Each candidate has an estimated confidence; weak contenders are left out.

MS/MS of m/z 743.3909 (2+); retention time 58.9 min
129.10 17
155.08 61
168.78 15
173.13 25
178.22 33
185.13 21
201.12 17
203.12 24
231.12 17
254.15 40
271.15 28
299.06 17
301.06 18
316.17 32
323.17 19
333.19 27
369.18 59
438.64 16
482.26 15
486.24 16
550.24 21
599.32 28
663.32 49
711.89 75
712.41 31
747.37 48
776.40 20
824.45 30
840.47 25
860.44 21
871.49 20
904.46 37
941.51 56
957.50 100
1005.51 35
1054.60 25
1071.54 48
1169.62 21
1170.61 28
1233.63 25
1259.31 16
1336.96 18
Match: LAMVNPIGLEDWK
Probability correct: 0.99
Other contenders: nothing close
PTMs: none
Error: -1.7 ppm
Measured neutral mass: 1484.767 Da
Assigned peaks:
m/z 333.19: y2
m/z 747.37: y6
m/z 860.44: y7
m/z 957.50: y8
m/z 1071.54: y9
m/z 1170.61: y10
m/z 185.13: b2
m/z 316.17: b3
m/z 129.10: y1-H2O

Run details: The sample was digested using trypsin. Mass spectrometer Orbitrap Fusion Lumos, fragmentation HCD.